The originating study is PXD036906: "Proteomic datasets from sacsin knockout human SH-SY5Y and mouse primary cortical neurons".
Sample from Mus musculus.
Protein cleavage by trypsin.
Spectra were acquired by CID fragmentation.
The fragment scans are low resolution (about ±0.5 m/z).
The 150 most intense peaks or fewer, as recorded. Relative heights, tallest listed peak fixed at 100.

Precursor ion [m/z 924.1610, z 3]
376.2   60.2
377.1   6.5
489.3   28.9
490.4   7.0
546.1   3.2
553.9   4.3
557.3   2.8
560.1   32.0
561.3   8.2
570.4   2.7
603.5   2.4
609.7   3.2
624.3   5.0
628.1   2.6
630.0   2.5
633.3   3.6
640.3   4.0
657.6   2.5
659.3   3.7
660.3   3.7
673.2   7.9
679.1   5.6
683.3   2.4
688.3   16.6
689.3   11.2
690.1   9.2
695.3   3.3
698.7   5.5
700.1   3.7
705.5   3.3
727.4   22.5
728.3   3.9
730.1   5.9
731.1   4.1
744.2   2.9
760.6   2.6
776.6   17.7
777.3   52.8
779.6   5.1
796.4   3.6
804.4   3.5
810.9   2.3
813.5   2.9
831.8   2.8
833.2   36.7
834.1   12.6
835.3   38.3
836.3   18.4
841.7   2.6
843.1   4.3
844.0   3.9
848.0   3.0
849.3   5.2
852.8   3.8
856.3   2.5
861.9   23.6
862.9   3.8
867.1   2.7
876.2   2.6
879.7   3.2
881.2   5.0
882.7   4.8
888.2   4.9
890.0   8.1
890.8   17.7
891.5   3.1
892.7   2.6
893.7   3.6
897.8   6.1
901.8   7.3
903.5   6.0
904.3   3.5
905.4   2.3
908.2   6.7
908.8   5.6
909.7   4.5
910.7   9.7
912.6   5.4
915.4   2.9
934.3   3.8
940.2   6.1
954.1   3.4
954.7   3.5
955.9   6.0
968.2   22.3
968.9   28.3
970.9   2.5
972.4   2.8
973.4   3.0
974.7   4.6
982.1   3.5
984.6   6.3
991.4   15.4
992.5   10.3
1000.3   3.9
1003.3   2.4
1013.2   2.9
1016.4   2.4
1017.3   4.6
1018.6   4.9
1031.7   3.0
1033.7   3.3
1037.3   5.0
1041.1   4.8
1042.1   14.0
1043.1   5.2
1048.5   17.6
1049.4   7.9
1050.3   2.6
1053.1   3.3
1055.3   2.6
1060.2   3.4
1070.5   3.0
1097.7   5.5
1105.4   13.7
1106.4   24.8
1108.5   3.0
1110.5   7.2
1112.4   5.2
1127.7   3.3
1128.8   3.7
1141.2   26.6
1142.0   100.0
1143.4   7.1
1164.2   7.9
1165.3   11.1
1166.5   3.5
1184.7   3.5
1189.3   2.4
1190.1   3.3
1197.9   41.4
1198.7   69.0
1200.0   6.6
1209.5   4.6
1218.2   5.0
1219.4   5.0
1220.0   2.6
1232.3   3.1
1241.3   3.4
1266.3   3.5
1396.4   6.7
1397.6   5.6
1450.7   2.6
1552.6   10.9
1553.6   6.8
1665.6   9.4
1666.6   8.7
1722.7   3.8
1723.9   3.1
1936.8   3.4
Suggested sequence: [TMT6plex]-IVDDC[Carbamidomethyl]GGAFTMGVIGGGVFQAIK[TMT6plex] (0.99)
PTMs: a TMT 6/10/11-plex tag on the N-terminus, carbamidomethylation on C5 and a TMT 6/10/11-plex tag on K23
Formula: C118[13C]8H202N28[15N]2O35S2
Calculated monoisotopic mass: 2769.4599 Da
Precursor mass error: +0.4 ppm
Intensity explained: 54%
Cleavages seen: 15 of 22
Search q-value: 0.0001
Protein match: Mitochondrial import inner membrane translocase subunit Tim17-B (Timm17b, Q9Z0V7)
Order not fixed by the main ion series: I1-V2, D4-A8, F9-M11
Assignments: 1142.0 = b21++; 376.2 = y1; 777.3 = b13++; 1197.9 = b22++; 835.3 = y5; 833.2 = b14++; 560.1 = y3; 489.3 = y2; 968.9 = b18++; 1106.4 = b20++; 861.9 = b15++; 727.4 = b12++; 836.3 = y5 iso1; 890.8 = b16++; 1048.5 = y8; 688.3 = y4; 991.4 = y7; 1042.1 = b19++; 1105.4 = y9; 1165.3 = y21++; 1552.6 = b13; 992.5 = y7 iso1; 1665.6 = b14; 1666.6 = b14 iso1; 561.3 = y3 iso1; 1049.4 = y8 iso1; 490.4 = y2 iso1; 1553.6 = b13 iso1; 1396.4 = b11; 377.1 = y1 iso1; 1017.3 = b8; 1722.7 = b15; 934.3 = y6; 1723.9 = b15 iso1; 557.3 = b3